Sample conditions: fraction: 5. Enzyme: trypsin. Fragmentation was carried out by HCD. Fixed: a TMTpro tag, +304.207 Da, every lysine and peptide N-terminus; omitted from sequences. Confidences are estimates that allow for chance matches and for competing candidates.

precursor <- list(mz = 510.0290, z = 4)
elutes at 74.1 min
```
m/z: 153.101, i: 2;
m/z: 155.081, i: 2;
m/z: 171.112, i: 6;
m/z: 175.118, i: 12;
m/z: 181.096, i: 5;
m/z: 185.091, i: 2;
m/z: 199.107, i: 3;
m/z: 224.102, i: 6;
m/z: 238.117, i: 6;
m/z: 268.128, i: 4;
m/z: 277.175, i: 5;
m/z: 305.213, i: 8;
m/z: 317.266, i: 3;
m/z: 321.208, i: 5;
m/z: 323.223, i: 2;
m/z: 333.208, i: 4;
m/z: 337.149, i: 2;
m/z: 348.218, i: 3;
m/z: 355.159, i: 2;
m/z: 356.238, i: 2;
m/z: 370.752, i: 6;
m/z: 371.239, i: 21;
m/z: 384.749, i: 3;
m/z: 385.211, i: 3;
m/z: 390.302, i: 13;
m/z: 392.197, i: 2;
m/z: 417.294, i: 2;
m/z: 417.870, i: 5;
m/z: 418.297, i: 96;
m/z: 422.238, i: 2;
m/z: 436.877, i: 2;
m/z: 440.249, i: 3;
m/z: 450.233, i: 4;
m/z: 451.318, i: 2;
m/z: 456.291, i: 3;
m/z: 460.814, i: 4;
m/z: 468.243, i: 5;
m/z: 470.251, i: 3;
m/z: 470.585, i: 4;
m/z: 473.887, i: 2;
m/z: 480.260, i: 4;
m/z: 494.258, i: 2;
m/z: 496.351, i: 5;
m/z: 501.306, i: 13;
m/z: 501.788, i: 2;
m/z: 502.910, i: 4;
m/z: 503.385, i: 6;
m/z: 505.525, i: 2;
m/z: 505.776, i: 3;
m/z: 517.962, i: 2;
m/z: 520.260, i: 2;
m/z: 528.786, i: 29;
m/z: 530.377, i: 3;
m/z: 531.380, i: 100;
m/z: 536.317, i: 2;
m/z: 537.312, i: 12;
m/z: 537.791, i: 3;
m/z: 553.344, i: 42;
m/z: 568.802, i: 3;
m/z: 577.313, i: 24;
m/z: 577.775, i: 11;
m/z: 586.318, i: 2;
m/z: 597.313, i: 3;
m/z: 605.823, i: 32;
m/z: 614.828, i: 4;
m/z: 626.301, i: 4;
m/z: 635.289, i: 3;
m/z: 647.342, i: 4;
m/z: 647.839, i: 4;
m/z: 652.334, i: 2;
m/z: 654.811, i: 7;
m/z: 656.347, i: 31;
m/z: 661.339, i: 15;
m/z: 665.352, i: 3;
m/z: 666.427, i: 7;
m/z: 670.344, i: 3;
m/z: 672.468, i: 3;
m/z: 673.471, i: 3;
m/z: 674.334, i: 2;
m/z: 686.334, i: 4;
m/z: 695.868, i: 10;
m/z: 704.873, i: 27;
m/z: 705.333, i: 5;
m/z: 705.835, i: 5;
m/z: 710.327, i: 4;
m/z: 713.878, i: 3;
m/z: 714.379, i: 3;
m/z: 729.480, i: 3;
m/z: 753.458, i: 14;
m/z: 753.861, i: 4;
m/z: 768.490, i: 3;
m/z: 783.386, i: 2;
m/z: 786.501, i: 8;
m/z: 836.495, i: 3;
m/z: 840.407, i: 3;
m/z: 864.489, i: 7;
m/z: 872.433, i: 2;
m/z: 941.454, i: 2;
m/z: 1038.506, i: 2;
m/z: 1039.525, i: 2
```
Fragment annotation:
* 175.118 = y1
* 371.239 = y3
* 635.289 = y5
* 577.775 = y9^2
* 626.301 = y10^2
* 417.870 = y10^3
* 654.811 = y11^2
* 436.877 = y11^3
* 705.333 = y12^2
* 753.861 = y13^2
* 502.910 = y13^3
* 418.297 = b1
* 531.380 = b2
* 729.480 = b4
* 786.501 = b5
* 537.312 = y5-H3PO4
* 480.260 = y8-H3PO4^2
* 528.786 = y9-H3PO4^2
* 577.313 = y10-H3PO4^2
* 605.823 = y11-H3PO4^2
* 656.347 = y12-H3PO4^2
* 704.873 = y13-H3PO4^2
* 768.490 = b5-H2O
* 390.302 = a1
* 503.385 = a2
* 505.525 = precursor-H2O^4
* 505.776 = precursor-NH3^4
* 155.081 = internal-GP
* 171.112 = internal-PT-CO
* 181.096 = internal-PT-H2O
* 199.107 = internal-PT
* 450.233 = internal-PTGPP
* 520.260 = internal-PHRE
* 305.213 = cleaved tag
* 705.835 = y12^2 iso1
Putative peptide: LLPTGPPHREPS(+79.97)PVR
Reliability: 98%
Lower-ranked matches: none found
PTMs: phosphorylation on S12
Elemental formula: C82[13C]7H147N24[15N]2O26P
Theoretical neutral mass: 2036.0893 Da
Precursor mass error: -1.2 ppm
Explained intensity: 64%
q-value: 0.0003
Observed mass: 2036.087 Da
Order not shown by the fragments: P7-E10, P11-S12, P13-V14